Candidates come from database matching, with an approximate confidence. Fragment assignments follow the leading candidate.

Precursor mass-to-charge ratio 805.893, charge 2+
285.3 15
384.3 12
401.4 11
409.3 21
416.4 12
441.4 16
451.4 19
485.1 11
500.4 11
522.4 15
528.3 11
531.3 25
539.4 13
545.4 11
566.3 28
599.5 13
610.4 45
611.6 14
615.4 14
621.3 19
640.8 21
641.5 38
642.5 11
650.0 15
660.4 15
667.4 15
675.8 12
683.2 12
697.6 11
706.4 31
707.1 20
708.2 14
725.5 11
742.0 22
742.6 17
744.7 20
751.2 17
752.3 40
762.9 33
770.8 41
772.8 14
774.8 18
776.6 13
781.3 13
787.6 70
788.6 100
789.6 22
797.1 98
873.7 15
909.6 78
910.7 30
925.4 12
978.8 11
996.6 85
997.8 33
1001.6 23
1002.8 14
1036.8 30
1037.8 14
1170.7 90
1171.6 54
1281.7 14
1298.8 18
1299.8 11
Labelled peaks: 539.4: y4, 610.4: y5, 725.5: y6, 909.6: y8, 996.6: y9, 1170.7: y10, 1298.8: y11, 650.0: y11^2, 706.4: y12^2, 742.0: y13^2, 770.8: y14^2, 441.4: b5, 615.4: b6, 1001.6: b10, 522.4: y4-NH3, 1281.7: y11-NH3, 285.3: a4, 797.1: parent-H2O^2, 611.6: y5 iso1, 910.7: y8 iso1, 997.8: y9 iso1, 1002.8: b10 iso1, 1171.6: y10 iso1, 1299.8: y11 iso1
Matches:
* AGALQC(pam)SPSDAYTKK (0.90)
Molecular formula: C68H111N19O24S
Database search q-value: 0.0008
Source protein: Talin-1 (TLN1, Q9Y490)
Location: 1934-1948
Organism: Homo sapiens
Neutral mass: 1609.771 Da
Residues the ladder does not order: P8-S9, Y12-K15

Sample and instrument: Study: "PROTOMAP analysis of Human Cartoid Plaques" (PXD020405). The analysed material came from Homo sapiens. Sample details: material: carotid atherosclerotic plaque tissue; clinical group: carotid atherosclerosis; method: SDS-PAGE in-gel tryptic digest, label-free LC-MS/MS; fraction: gel band 4. Digest: trypsin. Frag. method: CID. Low-resolution MS/MS; allow 0.5 m/z on fragment masses.